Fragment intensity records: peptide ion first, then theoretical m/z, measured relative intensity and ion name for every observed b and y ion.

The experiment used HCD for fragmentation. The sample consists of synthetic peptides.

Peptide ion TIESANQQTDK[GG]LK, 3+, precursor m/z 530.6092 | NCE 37
• 1159.607   5 <y9>
• 1088.569   9 <y8>
• 974.527   11 <y7>
• 846.468   34 <y6>
• 718.409   100 <y5>
• 617.362   44 <y4>
• 616.294   4 <b6>
• 502.335   39 <y3>
• 502.251   5 <b5>
• 487.767   2 <y7++>
• 431.214   13 <b4>
• 344.182   8 <b3>
• 260.197   25 <y2>
• 215.139   60 <b2>
• 147.113   33 <y1>

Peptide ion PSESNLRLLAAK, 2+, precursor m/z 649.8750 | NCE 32
• 1201.690   81 <y11>
• 1152.637   69 <b11>
• 1114.658   48 <y10>
• 1081.600   56 <b10>
• 1010.563   46 <b9>
• 985.615   44 <y9>
• 898.583   13 <y8>
• 897.479   16 <b8>
• 784.540   10 <y7>
• 784.395   14 <b7>
• 671.456   17 <y6>
• 601.349   49 <y11++>
• 576.822   20 <b11++>
• 557.833   12 <y10++>
• 541.304   41 <b10++>
• 505.785   35 <b9++>
• 493.311   12 <y9++>
• 449.243   29 <b8++>
• 402.271   10 <y4>
• 392.701   10 <b7++>
• 314.135   16 <b3>
• 289.187   41 <y3>
• 218.150   56 <y2>
• 185.092   29 <b2>
• 147.113   100 <y1>

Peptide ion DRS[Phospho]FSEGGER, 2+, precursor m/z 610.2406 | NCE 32
• 1045.362   6 <b9>
• 948.346   9 <y8>
• 916.320   2 <b8>
• 859.298   2 <b7>
• 802.277   7 <b6>
• 781.348   27 <y7>
• 673.234   3 <b5>
• 634.279   23 <y6>
• 552.727   100 <y9++>
• 547.247   15 <y5>
• 439.134   10 <b3>
• 418.204   33 <y4>
• 361.183   3 <y3>
• 304.162   2 <y2>
• 272.135   14 <b2>
• 175.119   30 <y1>

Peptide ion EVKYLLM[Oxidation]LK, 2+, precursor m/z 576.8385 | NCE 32
• 1006.564   2 <b8>
• 924.559   36 <y7>
• 893.480   2 <b7>
• 796.464   100 <y6>
• 746.445   3 <b6>
• 633.400   68 <y5>
• 520.316   39 <y4>
• 512.317   16 <y8++>
• 462.783   77 <y7++>
• 407.232   27 <y3>
• 357.213   4 <b3>
• 260.197   27 <y2>
• 229.118   10 <b2>
• 147.113   32 <y1>

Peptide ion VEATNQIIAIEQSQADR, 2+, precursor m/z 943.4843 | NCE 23
• 1657.850   3 <y15>
• 1596.823   2 <b15>
• 1586.813   4 <y14>
• 1485.766   10 <y13>
• 1397.727   2 <b13>
• 1371.723   14 <y12>
• 1310.695   3 <b12>
• 1243.664   36 <y11>
• 1182.636   5 <b11>
• 1130.580   93 <y10>
• 1053.594   23 <b10>
• 1017.496   100 <y9>
• 946.459   44 <y8>
• 940.510   20 <b9>
• 893.950   3 <y16++>
• 869.473   26 <b8>
• 833.375   74 <y7>
• 829.429   13 <y15++>
• 793.910   7 <y14++>
• 756.389   33 <b7>
• 743.386   2 <y13++>
• 704.332   20 <y6>
• 643.305   17 <b6>
• 576.274   15 <y5>
• 515.246   6 <b5>
• 489.242   6 <y4>
• 401.203   5 <b4>
• 361.183   7 <y3>
• 300.155   4 <b3>
• 290.146   5 <y2>
• 229.118   8 <b2>
• 175.119   6 <y1>

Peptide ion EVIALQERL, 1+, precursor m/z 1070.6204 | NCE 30
• 941.578   47 <y8>
• 939.526   75 <b8>
• 783.425   15 <b7>
• 654.382   18 <b6>
• 545.304   15 <y4>
• 526.324   36 <b5>
• 417.246   12 <y3>
• 413.239   100 <b4>
• 342.202   49 <b3>
• 288.203   77 <y2>
• 229.118   33 <b2>

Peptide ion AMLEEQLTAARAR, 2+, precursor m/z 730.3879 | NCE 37
• 1214.620   13 <b11>
• 1015.564   13 <y9>
• 886.522   25 <y8>
• 758.463   11 <y7>
• 645.379   25 <y6>
• 629.349   54 <y11++>
• 572.807   15 <y10++>
• 544.331   28 <y5>
• 508.286   46 <y9++>
• 443.764   31 <y8++>
• 316.169   16 <b3>
• 246.156   16 <y2>
• 203.085   100 <b2>
• 175.119   79 <y1>

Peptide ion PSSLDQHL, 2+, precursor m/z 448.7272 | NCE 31
• 799.394   100 <y7>
• 712.362   55 <y6>
• 628.294   7 <b6>
• 625.330   17 <y5>
• 512.246   23 <y4>
• 500.235   24 <b5>
• 397.219   19 <y3>
• 383.180   14 <b7++>
• 272.124   9 <b3>
• 269.161   85 <y2>
• 185.092   29 <b2>
• 132.102   18 <y1>

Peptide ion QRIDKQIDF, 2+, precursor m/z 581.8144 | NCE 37
• 882.516   6 <b7>
• 769.432   49 <b6>
• 641.373   100 <b5>
• 513.278   73 <b4>
• 499.275   12 <b8++>
• 441.761   15 <b7++>
• 398.251   4 <b3>
• 385.219   49 <b6++>
• 321.190   8 <b5++>
• 285.167   12 <b2>
• 281.113   26 <y2>
• 166.086   34 <y1>

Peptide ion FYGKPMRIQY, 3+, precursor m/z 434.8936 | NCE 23
• 807.418   47 <y6>
• 710.365   2 <y5>
• 578.303   100 <y9++>
• 561.300   10 <b9++>
• 497.271   30 <b8++>
• 496.771   64 <y8++>
• 468.260   4 <y7++>
• 404.213   13 <y6++>
• 311.139   7 <b2>
• 182.081   6 <y1>